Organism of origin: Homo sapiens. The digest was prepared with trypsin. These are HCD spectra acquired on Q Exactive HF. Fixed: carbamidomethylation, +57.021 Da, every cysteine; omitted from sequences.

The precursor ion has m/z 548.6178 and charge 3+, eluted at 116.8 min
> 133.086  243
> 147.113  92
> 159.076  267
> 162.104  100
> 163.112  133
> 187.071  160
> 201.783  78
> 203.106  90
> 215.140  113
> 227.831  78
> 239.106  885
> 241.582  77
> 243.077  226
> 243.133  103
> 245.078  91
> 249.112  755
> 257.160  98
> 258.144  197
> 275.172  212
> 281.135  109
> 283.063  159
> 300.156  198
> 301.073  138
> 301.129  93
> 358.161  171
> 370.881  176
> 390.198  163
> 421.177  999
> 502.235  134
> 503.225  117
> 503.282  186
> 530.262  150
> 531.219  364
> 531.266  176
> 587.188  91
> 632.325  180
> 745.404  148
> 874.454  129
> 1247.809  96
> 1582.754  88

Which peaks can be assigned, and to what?
147.113: y1 +K
275.172: y2 +Q
390.198: y3 +D
503.282: y4 +L
632.325: y5 +E
745.404: y6 +L
874.454: y7 +E
187.071: b2 +DA
300.156: b3 +L
257.160: y2-H2O
258.144: y2-NH3
159.076: a2
358.161: internal IDE

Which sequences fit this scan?
1. DALIDELELELDQK 99%

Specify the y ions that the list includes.
y1, y2, y3, y4, y5, y6 and y7.

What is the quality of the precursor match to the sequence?
The mass error is +0.9 ppm, as the calculated m/z is 548.6173.